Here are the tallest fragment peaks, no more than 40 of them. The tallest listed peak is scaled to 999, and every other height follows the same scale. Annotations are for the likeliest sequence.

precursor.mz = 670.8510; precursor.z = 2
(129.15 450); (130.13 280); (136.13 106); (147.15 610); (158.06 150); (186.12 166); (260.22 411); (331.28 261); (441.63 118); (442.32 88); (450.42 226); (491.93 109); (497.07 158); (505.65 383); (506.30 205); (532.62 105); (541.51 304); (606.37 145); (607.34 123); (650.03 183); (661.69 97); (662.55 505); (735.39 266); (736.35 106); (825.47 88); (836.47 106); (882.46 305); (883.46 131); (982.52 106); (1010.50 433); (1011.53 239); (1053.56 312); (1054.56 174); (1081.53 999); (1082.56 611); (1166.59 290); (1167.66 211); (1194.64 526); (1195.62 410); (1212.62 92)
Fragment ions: 147.15 (y1), 260.22 (y2), 331.28 (y3), 836.47 (y7), 186.12 (b2), 882.46 (b7), 1010.50 (b8), 1081.53 (b9), 541.51 (b9²⁺), 1194.64 (b10), 129.15 (y1-H2O), 442.32 (y4-NH3), 158.06 (a2), 982.52 (a8), 1166.59 (a10), 606.37 (y5 or b5), 735.39 (y6 or b6), 661.69 (precursor-H2O²⁺), 136.13 (immonium Y), 883.46 (b7 13C), 1011.53 (b8 13C), 1082.56 (b9 13C), 1195.62 (b10 13C)
Proposed sequence: NAYRTEFQALK (prob. 99%)
Mods: none
Chemical formula: C60H93N17O18
Monoisotopic mass: 1339.6884 Da
Share of listed intensity explained: 68%
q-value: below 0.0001
From protein: Neurabin-1 (Ppp1r9a, H3BJD6)
Neutral mass: 1339.687 Da

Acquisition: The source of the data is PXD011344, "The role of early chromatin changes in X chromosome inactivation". The origin of the sample is Mus musculus. The sample: strain: TX1072 female embryonic stem cell line or derived clone; material: embryonic stem cell nuclear extract; extract: anti-FLAG immunoprecipitation, on-bead digest. The digest was prepared with trypsin. The instrument in this experiment was Orbitrap Fusion; ions were fragmented by HCD. The fragment scans are low resolution (about ±0.5 m/z).